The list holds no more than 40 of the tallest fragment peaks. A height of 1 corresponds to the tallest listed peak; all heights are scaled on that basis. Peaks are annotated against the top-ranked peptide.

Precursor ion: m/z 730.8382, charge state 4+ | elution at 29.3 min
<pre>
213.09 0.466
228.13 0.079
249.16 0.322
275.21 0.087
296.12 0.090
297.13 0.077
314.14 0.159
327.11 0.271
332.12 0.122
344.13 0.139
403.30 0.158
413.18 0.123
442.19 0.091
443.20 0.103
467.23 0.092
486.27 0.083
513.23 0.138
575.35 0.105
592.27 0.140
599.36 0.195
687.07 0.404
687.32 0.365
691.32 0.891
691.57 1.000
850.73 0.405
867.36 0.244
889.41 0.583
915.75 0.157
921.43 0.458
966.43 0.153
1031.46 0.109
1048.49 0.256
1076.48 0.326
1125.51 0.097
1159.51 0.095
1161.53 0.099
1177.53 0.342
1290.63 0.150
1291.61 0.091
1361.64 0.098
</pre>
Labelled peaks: y2 +KK = 275.21 | y3 +K = 403.30 | y5 +GD = 575.35 | y8(2+) +DNE = 467.23 | y9 +D = 1048.49 | y10 +E = 1177.53 | y11 +L = 1290.63 | y12 +A = 1361.64 | y21(2+) = 1125.51 | y25(3+) = 850.73 | y27(3+) +PD = 921.43 | y27(4+) = 691.32 | y9-NH3 = 1031.46 | y10-H2O = 1159.51 | b13-H2O(2+) = 592.27 | a3 = 228.13 | internal-PDTGA = 442.19 | internal-PDTGAA = 513.23 | y27(4+) isotope = 691.57
Possible sequences:
1. GTPDTGAASEEKGDTAAALEDDNEGDKKK | 90%
Modified residues: none | Formula: C117H190N34O53 | Theoretical neutral mass: 2919.3217 Da | Matched intensity: 51% | Observed mass: 2919.324 Da

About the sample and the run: This one is from Mus musculus. The sample: material: nuclear extract; extract: GFP-trap immunoprecipitate. Digestion was done with trypsin. Spectra were acquired by HCD fragmentation; the instrument was Q Exactive HF-X.